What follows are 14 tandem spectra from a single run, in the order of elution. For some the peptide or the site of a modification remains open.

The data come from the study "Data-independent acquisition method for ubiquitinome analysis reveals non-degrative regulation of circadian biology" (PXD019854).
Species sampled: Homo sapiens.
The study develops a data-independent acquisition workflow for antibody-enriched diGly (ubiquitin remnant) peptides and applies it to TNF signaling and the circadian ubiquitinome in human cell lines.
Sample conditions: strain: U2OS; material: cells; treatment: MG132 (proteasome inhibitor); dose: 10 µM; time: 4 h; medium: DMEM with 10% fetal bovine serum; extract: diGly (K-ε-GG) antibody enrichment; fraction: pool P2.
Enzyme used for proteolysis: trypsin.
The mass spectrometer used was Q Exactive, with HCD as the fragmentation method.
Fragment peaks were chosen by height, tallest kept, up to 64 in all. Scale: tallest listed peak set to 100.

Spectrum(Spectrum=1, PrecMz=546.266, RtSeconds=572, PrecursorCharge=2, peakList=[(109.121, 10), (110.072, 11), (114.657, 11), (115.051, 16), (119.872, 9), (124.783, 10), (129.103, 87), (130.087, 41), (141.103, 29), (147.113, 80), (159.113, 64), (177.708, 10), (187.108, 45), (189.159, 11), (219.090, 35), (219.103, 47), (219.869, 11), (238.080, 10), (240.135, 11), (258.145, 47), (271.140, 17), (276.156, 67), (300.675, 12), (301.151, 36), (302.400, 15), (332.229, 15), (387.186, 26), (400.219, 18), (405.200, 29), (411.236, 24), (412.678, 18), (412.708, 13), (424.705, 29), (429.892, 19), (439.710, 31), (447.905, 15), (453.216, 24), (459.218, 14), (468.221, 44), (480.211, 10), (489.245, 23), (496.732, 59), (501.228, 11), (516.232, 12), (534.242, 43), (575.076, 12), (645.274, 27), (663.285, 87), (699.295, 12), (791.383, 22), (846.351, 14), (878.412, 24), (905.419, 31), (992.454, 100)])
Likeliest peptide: VSK[GG]EEEEK 99%
Marked peaks: y1 147.113, y2 276.156, y3 405.200, y4 534.242, y5 663.285, y6 905.419, y6++ 453.216, y7 992.454, y7++ 496.732, b2 187.108, y1-H2O 129.103, y1-NH3 130.087, y2-H2O 258.145, y3-H2O 387.186, y4-H2O 516.232, y5-H2O 645.274, b3-H2O 411.236, a2 159.113, int SK[GG]E 459.218, int K[GG]EE 501.228

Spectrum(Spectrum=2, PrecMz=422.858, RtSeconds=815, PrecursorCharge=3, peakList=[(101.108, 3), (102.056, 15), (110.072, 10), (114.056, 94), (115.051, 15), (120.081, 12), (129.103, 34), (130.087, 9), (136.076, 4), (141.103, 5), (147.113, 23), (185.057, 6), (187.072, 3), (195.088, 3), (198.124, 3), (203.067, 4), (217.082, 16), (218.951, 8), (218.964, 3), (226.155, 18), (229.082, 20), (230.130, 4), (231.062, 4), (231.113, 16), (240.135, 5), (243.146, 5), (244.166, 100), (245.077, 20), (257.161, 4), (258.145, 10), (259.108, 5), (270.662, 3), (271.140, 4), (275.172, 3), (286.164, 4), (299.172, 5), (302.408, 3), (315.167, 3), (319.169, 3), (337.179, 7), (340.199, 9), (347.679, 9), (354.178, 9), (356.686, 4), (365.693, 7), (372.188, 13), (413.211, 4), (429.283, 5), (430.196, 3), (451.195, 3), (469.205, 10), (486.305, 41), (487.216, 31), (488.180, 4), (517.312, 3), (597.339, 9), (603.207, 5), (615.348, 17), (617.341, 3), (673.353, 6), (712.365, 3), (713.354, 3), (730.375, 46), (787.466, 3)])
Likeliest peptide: no reliable match

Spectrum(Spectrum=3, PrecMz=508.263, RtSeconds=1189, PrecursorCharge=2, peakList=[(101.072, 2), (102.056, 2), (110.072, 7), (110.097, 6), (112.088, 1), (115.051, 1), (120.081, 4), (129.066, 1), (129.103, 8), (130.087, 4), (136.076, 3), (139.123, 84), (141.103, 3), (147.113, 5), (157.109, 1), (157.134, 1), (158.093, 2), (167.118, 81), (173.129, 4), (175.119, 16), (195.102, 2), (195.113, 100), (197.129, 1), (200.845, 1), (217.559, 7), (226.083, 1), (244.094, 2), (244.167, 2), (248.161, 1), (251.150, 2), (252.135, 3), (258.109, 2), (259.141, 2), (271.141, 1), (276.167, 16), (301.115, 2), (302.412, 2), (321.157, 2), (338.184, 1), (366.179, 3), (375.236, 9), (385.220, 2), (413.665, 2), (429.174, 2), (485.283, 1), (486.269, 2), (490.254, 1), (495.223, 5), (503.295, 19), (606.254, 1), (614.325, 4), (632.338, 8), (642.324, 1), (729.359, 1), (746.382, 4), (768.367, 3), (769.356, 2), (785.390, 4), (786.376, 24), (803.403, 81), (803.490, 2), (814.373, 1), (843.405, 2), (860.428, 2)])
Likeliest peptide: unassigned

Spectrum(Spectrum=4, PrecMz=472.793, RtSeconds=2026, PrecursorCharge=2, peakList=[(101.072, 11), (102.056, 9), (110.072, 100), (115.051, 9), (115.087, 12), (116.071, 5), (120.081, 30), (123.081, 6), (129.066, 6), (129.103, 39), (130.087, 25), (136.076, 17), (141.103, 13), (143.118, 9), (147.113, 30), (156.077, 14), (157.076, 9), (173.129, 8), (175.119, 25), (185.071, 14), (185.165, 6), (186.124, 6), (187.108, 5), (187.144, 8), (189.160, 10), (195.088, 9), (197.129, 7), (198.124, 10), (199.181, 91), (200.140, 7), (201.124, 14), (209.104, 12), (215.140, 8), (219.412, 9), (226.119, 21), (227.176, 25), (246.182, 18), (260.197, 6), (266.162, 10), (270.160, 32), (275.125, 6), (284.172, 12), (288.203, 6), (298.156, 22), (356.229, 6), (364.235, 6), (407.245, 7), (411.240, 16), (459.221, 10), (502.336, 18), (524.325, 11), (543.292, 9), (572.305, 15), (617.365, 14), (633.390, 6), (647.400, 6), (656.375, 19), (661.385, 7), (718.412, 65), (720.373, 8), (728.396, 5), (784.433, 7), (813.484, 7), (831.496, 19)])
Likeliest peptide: ILTDK[GG]LK 98%
Marked peaks: y1 147.113, y2 260.197, y3 502.336, y4 617.365, y5 718.412, y6 831.496, b2 227.176, y1-H2O 129.103, y1-NH3 130.087, y6-H2O 813.484, y6-H2O++ 407.245, a2 199.181, int TDK[GG] 459.221, int LTDK[GG] 572.305

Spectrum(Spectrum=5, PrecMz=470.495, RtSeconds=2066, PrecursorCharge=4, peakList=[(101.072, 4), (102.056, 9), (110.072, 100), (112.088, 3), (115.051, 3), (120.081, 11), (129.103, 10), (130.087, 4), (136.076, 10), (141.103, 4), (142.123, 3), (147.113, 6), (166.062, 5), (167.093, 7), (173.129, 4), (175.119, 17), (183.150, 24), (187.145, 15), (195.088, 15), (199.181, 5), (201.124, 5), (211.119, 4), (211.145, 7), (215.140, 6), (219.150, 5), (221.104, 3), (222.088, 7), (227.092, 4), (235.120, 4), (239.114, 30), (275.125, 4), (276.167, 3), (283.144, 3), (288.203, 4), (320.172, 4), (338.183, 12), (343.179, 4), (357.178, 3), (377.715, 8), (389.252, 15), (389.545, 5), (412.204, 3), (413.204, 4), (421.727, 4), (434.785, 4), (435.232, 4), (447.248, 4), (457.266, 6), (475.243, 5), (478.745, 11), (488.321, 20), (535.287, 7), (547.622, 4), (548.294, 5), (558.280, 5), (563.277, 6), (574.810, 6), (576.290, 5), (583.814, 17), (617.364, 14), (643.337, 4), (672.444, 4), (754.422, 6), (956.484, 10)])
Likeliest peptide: no reliable match

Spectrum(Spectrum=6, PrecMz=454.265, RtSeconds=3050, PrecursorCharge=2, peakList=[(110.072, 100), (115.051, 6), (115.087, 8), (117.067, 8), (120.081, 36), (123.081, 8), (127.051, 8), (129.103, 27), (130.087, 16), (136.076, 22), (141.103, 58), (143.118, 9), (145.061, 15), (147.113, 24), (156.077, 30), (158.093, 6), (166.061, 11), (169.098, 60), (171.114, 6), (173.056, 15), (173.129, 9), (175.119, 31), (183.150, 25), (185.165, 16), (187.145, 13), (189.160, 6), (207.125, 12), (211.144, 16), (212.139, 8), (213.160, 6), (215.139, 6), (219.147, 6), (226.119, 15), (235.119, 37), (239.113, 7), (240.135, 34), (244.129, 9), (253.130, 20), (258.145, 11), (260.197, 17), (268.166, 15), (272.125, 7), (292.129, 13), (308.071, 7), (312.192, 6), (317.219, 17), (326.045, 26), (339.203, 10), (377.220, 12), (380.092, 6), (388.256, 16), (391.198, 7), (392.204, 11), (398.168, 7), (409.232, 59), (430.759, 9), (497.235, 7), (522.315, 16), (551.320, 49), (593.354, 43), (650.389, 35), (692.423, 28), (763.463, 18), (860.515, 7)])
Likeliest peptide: GSLVYAGIK 98%
Marked peaks: y1 147.113, y2 260.197, y3 317.219, y4 388.256, y5 551.320, y6 650.389, b2 145.061, b3 258.145, y1-H2O 129.103, y1-NH3 130.087, b2-H2O 127.051, b3-H2O 240.135, b4-H2O 339.203, a2 117.067, int YAG 292.129, int VYAG 391.198, imm Y 136.076

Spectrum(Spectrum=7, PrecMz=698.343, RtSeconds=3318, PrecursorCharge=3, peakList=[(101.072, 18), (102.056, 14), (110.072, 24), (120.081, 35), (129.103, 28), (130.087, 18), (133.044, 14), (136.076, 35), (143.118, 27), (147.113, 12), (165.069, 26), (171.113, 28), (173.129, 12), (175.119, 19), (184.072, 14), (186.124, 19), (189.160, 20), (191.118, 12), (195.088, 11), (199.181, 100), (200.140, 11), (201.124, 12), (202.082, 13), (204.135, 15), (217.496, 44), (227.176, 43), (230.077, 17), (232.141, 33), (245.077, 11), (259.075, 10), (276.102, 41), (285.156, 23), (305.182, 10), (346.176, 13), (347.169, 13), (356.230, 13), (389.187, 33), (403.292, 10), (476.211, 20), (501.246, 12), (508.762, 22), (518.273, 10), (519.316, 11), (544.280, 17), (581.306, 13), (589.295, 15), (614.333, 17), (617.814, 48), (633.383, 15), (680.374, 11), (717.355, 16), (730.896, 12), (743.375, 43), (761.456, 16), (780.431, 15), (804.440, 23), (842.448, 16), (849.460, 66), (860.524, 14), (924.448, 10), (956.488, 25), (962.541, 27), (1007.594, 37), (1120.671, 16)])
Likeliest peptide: unassigned

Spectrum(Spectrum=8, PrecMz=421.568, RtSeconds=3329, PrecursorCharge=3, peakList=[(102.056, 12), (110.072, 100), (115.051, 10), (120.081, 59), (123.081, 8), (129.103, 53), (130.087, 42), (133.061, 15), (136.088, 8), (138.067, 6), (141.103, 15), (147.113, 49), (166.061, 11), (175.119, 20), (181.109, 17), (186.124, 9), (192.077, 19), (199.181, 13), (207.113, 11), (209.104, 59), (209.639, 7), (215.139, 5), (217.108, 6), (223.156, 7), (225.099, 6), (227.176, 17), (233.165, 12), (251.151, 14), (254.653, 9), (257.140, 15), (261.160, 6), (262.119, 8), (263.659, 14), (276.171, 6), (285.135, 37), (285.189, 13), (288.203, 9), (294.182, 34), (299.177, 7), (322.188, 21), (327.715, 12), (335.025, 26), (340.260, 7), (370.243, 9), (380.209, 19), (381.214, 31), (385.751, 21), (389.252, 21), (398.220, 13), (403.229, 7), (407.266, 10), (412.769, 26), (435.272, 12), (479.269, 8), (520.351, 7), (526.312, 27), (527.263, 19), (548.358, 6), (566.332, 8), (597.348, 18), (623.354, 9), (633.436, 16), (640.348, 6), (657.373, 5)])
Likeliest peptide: HFLELK[GG]SFK 98%
Marked peaks: y1 147.113, y2 294.182, y3 381.214, y4 623.354, b2 285.135, b3 398.220, b4 527.263, b5 640.348, y1-H2O 129.103, y1-NH3 130.087, y2-H2O 276.171, b3-H2O 380.209, a2 257.140, imm E 102.056, imm H 110.072, imm F 120.081
Likely also present: AHLILFK (2+, m/z 421.27): b2 209.104, b3 322.188, y3 407.266, b4 435.272, y4 520.351, b5 548.358, y5 633.436

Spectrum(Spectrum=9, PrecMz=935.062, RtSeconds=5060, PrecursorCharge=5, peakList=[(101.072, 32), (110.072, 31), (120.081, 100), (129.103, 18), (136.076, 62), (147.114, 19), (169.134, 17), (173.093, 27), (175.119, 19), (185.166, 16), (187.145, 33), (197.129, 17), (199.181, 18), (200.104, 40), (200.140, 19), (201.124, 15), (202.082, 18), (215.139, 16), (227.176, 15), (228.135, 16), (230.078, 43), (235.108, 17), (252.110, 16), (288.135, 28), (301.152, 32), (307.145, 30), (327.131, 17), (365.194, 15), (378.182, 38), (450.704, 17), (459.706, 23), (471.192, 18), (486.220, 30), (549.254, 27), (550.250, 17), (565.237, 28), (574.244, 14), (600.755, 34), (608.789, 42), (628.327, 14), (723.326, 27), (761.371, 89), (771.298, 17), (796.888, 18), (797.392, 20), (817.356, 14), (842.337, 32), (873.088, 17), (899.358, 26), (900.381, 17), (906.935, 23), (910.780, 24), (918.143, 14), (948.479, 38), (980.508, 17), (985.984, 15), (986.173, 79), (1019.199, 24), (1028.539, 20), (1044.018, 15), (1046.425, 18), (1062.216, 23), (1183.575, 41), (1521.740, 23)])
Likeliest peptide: unassigned

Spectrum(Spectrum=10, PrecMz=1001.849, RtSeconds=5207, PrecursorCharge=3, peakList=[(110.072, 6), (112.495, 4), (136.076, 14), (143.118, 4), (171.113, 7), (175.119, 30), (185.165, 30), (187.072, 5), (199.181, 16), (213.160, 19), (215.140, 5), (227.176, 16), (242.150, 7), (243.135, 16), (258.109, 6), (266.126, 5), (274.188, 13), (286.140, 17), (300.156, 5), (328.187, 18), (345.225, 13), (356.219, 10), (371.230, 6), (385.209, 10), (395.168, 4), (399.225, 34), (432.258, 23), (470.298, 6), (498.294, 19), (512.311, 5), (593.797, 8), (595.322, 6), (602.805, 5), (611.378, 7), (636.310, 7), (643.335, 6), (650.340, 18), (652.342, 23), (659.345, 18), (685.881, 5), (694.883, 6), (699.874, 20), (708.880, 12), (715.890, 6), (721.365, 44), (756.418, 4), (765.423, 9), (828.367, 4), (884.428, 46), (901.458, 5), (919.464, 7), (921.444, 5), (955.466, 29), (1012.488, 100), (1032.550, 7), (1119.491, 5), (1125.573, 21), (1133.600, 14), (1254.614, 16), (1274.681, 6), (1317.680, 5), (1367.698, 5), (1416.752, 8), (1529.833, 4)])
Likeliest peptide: not identified

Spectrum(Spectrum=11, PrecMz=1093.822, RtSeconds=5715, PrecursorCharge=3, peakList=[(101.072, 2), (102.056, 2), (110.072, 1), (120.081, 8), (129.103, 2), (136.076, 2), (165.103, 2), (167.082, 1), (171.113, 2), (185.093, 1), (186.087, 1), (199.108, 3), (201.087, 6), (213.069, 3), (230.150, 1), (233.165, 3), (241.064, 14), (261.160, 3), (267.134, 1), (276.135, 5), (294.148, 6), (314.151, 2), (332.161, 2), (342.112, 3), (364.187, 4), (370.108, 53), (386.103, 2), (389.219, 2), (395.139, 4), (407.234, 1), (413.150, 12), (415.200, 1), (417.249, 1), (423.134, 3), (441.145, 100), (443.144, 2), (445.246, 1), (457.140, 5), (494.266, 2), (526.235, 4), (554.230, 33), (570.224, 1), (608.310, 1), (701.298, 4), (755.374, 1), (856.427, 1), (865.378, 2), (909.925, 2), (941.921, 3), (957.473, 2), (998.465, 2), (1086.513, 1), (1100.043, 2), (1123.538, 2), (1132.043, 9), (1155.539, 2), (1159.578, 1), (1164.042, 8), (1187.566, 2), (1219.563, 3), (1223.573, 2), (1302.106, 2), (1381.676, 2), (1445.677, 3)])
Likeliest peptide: unidentified

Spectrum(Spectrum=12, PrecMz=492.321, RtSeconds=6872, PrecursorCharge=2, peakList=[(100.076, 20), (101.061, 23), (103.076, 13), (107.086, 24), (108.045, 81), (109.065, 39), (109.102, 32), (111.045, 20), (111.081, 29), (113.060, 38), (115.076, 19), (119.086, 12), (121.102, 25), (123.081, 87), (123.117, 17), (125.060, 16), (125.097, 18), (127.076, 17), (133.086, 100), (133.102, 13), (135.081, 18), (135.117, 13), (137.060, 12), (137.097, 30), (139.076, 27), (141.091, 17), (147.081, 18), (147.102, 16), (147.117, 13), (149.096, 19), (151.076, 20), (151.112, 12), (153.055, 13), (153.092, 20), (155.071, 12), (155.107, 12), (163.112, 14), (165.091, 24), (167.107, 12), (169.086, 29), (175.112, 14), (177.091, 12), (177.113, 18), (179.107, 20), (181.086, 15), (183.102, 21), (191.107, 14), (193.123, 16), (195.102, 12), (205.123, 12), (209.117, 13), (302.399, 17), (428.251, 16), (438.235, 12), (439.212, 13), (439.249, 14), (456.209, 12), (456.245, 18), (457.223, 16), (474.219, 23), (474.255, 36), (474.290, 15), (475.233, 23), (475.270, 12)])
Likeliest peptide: none found

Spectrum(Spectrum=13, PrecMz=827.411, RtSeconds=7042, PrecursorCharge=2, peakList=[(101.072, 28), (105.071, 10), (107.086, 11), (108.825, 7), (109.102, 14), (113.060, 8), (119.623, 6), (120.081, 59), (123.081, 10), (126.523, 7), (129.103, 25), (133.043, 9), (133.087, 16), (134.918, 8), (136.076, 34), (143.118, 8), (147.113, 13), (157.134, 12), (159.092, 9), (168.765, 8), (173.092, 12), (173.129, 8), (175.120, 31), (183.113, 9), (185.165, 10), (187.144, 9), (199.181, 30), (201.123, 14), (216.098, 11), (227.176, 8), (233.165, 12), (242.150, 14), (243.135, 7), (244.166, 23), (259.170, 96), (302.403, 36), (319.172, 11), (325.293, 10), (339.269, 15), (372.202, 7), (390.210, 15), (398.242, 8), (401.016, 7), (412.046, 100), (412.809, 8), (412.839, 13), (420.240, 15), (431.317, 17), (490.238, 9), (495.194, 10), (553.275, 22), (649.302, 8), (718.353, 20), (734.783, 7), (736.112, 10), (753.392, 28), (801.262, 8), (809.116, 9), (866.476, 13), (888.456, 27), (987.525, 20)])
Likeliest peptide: unknown

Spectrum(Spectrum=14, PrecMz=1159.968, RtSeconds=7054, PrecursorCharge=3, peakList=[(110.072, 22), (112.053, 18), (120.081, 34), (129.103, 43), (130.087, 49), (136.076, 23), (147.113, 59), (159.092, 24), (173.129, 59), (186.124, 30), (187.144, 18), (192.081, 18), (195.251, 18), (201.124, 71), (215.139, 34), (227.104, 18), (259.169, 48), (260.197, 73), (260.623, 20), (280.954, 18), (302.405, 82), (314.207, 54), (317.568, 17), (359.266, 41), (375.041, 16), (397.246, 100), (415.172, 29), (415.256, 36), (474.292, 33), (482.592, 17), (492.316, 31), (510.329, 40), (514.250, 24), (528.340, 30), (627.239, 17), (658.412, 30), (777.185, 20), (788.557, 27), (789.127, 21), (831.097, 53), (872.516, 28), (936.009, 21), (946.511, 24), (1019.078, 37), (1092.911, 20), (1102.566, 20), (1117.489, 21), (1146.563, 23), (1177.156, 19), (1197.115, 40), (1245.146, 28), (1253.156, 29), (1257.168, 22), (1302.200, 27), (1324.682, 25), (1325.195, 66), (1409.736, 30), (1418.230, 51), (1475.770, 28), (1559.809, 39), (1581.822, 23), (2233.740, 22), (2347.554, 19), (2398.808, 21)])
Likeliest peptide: no reliable match